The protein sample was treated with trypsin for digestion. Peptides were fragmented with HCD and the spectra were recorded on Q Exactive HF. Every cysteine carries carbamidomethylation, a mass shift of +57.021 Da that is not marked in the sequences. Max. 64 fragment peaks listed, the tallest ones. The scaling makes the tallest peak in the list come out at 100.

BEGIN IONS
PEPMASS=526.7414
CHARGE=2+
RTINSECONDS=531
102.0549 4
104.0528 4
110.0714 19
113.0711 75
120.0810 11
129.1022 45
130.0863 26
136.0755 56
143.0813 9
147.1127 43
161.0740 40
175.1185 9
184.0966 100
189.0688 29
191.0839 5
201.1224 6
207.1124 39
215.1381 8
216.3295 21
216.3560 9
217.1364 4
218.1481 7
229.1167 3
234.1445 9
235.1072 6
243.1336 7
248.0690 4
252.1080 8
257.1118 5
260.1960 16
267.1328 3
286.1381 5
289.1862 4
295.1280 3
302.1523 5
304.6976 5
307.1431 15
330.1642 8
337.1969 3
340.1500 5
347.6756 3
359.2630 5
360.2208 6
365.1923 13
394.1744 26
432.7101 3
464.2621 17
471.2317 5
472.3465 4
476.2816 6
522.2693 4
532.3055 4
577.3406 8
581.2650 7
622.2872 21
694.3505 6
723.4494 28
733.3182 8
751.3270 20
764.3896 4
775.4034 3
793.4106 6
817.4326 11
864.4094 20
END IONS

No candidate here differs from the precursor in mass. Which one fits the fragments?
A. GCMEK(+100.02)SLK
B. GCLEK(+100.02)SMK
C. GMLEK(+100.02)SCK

Final answer: C, GMLEK(+100.02)SCK.

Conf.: very high
Annotated peaks:
129.1022  y_1-H2O
147.1127  y_1
161.0740  a_2
189.0688  b_2
394.1744  y_3
130.0863  y_1-NH3
622.2872  y_4
864.4094  y_6
751.3270  y_5
307.1431  y_2
733.3182  y_5-H2O
302.1523  b_3
104.0528  M immonium
102.0549  E immonium
432.7101  y_6²⁺